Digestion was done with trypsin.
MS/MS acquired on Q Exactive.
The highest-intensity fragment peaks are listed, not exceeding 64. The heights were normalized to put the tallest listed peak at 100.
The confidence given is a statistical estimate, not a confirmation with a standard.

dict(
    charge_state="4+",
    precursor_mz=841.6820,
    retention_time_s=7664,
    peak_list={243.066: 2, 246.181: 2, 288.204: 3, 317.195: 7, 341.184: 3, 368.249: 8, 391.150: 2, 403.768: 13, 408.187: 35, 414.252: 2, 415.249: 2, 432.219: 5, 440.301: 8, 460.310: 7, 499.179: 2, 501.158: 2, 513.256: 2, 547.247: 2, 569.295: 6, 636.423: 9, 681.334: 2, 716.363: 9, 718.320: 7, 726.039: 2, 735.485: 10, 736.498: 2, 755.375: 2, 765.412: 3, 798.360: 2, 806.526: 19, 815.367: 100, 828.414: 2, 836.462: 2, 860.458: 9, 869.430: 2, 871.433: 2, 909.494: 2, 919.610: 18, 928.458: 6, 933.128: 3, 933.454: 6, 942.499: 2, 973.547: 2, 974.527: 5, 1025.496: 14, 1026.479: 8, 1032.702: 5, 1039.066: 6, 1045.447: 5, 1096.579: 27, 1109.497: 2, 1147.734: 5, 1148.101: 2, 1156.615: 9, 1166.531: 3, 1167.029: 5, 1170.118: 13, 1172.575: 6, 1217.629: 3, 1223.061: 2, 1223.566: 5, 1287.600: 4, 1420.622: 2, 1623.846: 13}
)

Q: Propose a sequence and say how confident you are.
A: RLGIPVVAIIDSNC(+57.02)DPDKIDFPIPGNDDAAR (very high)

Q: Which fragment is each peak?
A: 317.195: y3, 432.219: y4, 547.247: y5, 718.320: y7, 815.367: y8, 408.187: y8²⁺, 928.458: y9, 1025.496: y10, 513.256: y10²⁺, 1172.575: y11, 1287.600: y12, 1166.531: y21²⁺, 1223.061: y22²⁺, 440.301: b4, 636.423: b6, 735.485: b7, 368.249: b7²⁺, 806.526: b8, 403.768: b8²⁺, 919.610: b9, 460.310: b9²⁺, 1032.702: b10, 1147.734: b11, 1623.846: b15, 1039.066: b19²⁺, 1096.579: b20²⁺, 1170.118: b21²⁺, 341.184: PDK internal, 499.179: PGNDD internal, 569.295: PDKID internal, 716.363: PDKIDF internal, 1167.029: y21²⁺ iso1, 1223.566: y22²⁺ iso1

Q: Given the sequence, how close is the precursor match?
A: Computed m/z 841.6805, giving +1.8 ppm error.

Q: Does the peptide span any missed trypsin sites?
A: 2, after R1 and K18.